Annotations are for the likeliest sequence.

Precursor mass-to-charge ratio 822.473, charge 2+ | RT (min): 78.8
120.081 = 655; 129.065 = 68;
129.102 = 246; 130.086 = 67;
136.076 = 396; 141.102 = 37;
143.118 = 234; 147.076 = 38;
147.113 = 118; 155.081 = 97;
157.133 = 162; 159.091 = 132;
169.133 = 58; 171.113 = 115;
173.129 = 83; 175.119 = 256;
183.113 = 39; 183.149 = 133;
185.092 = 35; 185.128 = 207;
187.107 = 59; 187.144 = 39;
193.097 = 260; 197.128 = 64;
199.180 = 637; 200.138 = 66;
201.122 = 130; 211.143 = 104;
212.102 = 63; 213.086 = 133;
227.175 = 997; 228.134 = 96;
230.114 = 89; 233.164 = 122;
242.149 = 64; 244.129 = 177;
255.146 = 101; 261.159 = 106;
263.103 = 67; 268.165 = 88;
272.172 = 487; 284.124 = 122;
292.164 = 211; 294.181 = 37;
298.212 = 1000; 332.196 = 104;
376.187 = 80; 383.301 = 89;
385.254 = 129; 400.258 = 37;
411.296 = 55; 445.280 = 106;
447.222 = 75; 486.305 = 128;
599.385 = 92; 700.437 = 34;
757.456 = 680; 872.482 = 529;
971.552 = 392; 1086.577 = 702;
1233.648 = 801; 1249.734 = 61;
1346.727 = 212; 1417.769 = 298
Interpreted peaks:
120.08 immonium F
157.13 LA-CO internal
175.12 y1
183.15 IP-CO internal
185.13 LA internal
199.18 a2
211.14 IP internal
227.18 b2
233.16 LF-CO internal
255.15 y2-NH3
261.16 LF internal
263.10 FD internal
272.17 y2
298.21 b3
332.20 ALF internal
376.19 LFD internal
383.30 a4
385.25 y3
411.30 b4
445.28 LALF internal
447.22 ALFD internal
486.31 y4
599.39 y5
700.44 y6
757.46 y7
872.48 y8
971.55 y9
1086.58 y10
1233.65 y11
1346.73 y12
1417.77 y13
Leading candidate: ILALFDVDGTLTIPR
Posterior probability: 0.99
Modified residues: none | Chemical formula: C76H126N18O22 | Calculated mass: 1642.9294 Da | Cleavages seen: 13 of 14 | Protein match: Phosphomannomutase (PTTT1_LOCUS18833, A0A8J9S4Z1) | Residues: 10-24 | Measured neutral mass: 1642.931 Da

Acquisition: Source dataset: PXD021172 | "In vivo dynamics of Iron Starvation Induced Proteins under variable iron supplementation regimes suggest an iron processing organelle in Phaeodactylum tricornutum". Organism(s): Phaeodactylum tricornutum. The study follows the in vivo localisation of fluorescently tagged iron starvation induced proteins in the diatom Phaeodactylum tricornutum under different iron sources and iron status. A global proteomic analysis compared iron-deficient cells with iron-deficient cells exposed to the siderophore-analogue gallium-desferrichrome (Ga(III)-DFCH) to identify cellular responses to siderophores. The sample: material: cells. Enzyme used for proteolysis: trypsin. The mass spectrometer was Q Exactive Plus.